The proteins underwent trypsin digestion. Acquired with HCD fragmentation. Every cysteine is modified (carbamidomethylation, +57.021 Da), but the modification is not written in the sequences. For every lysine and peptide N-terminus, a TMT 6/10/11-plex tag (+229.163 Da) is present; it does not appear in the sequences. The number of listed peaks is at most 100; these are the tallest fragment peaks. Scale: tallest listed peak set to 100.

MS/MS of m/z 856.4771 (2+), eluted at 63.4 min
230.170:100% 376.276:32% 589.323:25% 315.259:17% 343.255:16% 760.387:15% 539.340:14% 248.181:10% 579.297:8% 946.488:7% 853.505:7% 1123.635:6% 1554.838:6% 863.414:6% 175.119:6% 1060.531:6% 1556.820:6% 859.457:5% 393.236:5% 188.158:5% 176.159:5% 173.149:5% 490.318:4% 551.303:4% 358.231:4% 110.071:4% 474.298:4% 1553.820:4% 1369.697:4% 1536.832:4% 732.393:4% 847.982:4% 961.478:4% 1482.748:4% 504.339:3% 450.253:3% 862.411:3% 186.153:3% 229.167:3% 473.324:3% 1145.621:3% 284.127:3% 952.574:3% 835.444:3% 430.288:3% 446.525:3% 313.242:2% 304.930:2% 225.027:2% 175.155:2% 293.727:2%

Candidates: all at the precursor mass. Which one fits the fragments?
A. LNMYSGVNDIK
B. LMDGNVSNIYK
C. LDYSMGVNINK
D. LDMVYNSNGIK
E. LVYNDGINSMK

Answer: B, LMDGNVSNIYK.

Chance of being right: 99%
Peaks accounted for: cleaved tag (230.170), a1 (315.259), b1 (343.255), y1 (376.276), b2 (474.298), y2 (539.340), b3 (589.323), a5 (732.393), b5 (760.387), y5 (853.505), b6 (859.457), b7 (946.488), y6 (952.574), b8 (1060.531), y8 (1123.635), y10 (1369.697)